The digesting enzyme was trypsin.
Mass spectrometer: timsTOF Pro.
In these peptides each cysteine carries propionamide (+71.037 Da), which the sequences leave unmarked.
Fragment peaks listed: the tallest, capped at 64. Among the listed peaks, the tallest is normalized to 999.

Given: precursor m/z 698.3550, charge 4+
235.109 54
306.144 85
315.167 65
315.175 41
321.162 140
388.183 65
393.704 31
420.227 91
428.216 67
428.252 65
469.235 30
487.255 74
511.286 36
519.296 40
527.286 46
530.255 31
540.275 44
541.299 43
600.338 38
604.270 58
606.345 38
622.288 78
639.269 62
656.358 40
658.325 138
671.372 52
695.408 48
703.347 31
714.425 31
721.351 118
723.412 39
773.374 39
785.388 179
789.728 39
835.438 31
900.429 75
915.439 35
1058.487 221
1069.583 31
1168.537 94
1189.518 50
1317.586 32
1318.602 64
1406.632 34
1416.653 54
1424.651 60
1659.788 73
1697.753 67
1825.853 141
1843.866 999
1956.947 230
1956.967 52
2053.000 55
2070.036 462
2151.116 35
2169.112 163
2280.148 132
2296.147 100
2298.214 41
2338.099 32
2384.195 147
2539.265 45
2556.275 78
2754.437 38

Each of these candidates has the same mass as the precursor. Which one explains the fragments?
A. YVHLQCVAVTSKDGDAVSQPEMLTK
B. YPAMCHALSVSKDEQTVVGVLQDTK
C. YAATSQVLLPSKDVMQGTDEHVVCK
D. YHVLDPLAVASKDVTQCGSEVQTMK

C, YAATSQVLLPSKDVMQGTDEHVVCK. How many b and y ions match? 0 for A, 0 for B, 20 for C and 0 for D.

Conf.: confident
Annotation:
235.109	b2
306.144	b3
315.167	int SQV
321.162	y2
388.183	int ATSQ
420.227	y3
428.216	int PSKD
428.252	int SQVL
519.296	y4
527.286	int PSKDV
604.270	b6-H2O
622.288	b6
656.358	y5
658.325	int PSKDVM
703.347	b7-H2O
721.351	b7
785.388	y6
900.429	y7
1058.487	y9
1168.537	y10-H2O
1317.586	y11
1416.653	y12
1659.788	y14
1825.853	y16-H2O
1843.866	y16
1956.947	y17
2053.000	y18-NH3
2070.036	y18
2151.116	y19-H2O
2169.112	y19
2280.148	y20-NH3
2384.195	y21
2539.265	y23-NH3
2556.275	y23